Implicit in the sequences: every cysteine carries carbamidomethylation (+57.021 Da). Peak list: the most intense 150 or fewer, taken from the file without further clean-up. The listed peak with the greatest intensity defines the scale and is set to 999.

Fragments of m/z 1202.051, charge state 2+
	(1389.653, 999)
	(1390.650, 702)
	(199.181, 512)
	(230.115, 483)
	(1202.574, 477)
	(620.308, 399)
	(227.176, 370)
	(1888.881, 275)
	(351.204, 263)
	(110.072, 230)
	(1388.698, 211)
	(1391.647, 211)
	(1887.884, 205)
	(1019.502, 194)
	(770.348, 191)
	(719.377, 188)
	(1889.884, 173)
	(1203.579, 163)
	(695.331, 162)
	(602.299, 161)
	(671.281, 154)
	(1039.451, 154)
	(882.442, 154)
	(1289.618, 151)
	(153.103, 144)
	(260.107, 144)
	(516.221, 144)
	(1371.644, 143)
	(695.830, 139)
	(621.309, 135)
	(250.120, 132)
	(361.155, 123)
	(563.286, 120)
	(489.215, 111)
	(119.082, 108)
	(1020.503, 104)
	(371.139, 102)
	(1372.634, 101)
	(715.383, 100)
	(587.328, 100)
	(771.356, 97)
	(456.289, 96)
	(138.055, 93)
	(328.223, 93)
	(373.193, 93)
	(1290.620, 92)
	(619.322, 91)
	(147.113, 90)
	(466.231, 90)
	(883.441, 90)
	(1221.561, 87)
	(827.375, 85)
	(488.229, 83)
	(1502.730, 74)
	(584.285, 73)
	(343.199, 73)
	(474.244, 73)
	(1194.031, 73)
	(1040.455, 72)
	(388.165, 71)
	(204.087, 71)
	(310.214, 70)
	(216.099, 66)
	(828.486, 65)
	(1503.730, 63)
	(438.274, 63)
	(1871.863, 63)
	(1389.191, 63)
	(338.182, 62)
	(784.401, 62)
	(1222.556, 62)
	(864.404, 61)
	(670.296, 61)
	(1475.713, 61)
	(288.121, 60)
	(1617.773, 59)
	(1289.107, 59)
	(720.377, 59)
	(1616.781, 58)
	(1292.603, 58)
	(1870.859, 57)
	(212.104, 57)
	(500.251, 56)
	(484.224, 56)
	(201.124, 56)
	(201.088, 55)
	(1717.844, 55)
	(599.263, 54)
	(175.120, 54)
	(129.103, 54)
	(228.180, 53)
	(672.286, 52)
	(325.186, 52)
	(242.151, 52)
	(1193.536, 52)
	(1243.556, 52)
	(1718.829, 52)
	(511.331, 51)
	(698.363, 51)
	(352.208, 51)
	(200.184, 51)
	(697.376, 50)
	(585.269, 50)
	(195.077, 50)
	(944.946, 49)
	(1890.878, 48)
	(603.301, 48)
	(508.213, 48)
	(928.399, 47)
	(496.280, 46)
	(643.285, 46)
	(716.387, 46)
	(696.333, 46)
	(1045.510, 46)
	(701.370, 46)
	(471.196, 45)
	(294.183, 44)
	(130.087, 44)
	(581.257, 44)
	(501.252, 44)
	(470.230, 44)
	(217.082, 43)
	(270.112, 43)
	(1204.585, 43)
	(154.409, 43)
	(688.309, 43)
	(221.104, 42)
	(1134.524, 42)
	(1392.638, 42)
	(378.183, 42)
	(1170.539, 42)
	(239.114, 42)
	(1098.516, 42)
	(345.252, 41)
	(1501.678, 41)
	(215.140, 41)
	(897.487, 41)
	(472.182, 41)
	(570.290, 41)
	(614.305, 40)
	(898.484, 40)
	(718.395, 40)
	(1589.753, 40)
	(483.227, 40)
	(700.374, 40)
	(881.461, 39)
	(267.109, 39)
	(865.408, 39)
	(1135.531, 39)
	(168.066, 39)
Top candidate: unknown
Neutral mass: 2402.087 Da

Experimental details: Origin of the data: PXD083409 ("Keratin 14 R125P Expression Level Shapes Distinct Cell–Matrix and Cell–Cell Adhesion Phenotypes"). Taxonomy: Homo sapiens. Sample details: material: integrin adhesion complexes from keratinocytes; time: 72 h culture; extract: DTBP-crosslinked integrin adhesion complex isolation, in-gel trypsin digestion. Peptides were generated by digestion with trypsin. Spectra from Q Exactive HF.